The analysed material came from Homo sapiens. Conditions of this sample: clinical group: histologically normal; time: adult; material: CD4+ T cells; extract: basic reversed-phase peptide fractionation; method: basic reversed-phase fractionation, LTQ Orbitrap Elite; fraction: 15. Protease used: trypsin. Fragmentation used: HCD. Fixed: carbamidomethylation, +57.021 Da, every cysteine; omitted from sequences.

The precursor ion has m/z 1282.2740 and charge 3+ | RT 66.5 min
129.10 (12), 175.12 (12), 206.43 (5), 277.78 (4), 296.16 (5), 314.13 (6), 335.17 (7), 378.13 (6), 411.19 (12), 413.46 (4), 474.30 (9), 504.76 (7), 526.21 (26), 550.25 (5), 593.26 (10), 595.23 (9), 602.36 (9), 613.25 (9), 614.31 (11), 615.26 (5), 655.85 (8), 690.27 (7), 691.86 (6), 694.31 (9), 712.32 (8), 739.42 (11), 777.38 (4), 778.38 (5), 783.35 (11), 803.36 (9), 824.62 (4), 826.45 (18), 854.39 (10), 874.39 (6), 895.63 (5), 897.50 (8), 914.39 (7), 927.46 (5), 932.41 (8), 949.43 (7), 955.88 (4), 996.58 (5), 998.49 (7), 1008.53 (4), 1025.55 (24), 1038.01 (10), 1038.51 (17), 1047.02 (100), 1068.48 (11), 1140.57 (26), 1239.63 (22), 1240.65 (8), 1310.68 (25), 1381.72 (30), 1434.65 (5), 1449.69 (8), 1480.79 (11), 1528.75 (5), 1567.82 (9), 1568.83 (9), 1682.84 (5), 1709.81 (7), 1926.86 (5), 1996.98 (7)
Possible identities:
  [+43.0058]-YKEENIELAFDDLEPPTDDSVAAVDQASHQSLVR - 99%
Modifications: carbamylation on the N-terminus | Formula: C165H254N44O62 | Theoretical neutral mass: 3843.8075 Da | Precursor mass error: -1.9 ppm | Cleavages seen: 18 of 33 | Protein match: Unconventional myosin-XVIIIa (MYO18A, Q92614) | Residues: 835-868 | Stretches of unproven order: Y1-K2, N5-E7, L8-E14, P16-D18, A23-V24, S31-V33
Ion assignments: y1 = 175.12 | y4 = 474.30 | y5 = 602.36 | y6 = 739.42 | y7 = 826.45 | y8 = 897.50 | y9 = 1025.55 | y10 = 1140.57 | y12 = 1310.68 | y12(2+) = 655.85 | y13 = 1381.72 | y14 = 1480.79 | y15 = 1567.82 | y16 = 1682.84 | y19(2+) = 998.49 | y20(2+) = 1047.02 | b2 = 335.17 | b4 = 593.26 | b7 = 949.43 | y9-17 = 1008.53 | y9-17(2+) = 504.76 | y20-18(2+) = 1038.01 | y20-17(2+) = 1038.51 | b5-17 = 690.27 | b6-17 = 803.36 | b7-17 = 932.41 | internal PPT = 296.16 | internal PTD = 314.13 | internal FDD = 378.13 | internal PPTD = 411.19 | internal PPTDD = 526.21 | internal PPTDDS = 613.25 | internal PTDDSV = 615.26 | y15 iso1 = 1568.83